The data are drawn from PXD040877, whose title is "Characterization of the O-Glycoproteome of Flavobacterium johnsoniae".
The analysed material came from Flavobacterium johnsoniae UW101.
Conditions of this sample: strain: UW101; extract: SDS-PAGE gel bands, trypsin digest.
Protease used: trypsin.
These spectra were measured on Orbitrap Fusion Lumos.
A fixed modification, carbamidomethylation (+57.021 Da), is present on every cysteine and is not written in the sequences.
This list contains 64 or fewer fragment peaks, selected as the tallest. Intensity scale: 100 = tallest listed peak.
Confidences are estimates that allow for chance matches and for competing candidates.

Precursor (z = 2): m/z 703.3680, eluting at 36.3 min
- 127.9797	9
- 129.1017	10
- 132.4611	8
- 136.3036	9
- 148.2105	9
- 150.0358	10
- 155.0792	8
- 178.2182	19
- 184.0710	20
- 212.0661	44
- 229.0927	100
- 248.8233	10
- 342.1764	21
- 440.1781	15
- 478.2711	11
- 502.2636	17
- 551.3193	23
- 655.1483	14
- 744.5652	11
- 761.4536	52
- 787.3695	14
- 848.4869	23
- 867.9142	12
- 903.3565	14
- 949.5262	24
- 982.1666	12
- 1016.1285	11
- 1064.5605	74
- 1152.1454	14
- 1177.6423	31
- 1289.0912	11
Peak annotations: {"229.0927": "b2", "1064.5605": "y9", "761.4536": "y6", "212.0661": "b2-NH3", "1177.6423": "y10", "949.5262": "y8", "848.4869": "y7", "551.3193": "y4", "342.1764": "b3", "502.2636": "int PIYQ", "440.1781": "b4-NH3", "129.1017": "y1-H2O"}
Proposed peptides:
- NNIDTSPIYQLK [0.99]
Calculated monoisotopic mass: 1404.7249 Da | Share of listed intensity explained: 66% | Organism: Flavobacterium johnsoniae